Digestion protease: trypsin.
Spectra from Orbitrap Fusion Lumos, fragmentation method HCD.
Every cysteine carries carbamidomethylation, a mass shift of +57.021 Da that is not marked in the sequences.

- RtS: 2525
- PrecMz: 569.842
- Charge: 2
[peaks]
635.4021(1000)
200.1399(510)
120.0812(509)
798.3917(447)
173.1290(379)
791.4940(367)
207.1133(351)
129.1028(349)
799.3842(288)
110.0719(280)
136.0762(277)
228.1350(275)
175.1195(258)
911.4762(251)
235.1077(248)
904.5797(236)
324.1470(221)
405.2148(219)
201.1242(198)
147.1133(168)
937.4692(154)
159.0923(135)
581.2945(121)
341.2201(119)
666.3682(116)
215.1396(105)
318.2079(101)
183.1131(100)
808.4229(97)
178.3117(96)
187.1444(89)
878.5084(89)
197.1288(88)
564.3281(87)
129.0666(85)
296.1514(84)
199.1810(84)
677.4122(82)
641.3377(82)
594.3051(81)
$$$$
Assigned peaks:
| m/z | ion |
|---|---|
| 635.4021 | y5 |
| 120.0812 | immonium F |
| 791.4940 | y7 |
| 207.1133 | a2 |
| 110.0719 | immonium H |
| 175.1195 | y1 |
| 235.1077 | b2 |
| 904.5797 | y8 |
| 405.2148 | b4 |
| 318.2079 | y5^2+ |
| 197.1288 | internal-VP |
First choice: SFLGVPIIHR
Est. probability: 0.99
Modified residues: none
Share of listed intensity explained: 41%
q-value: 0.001
Precursor neutral mass: 1137.669 Da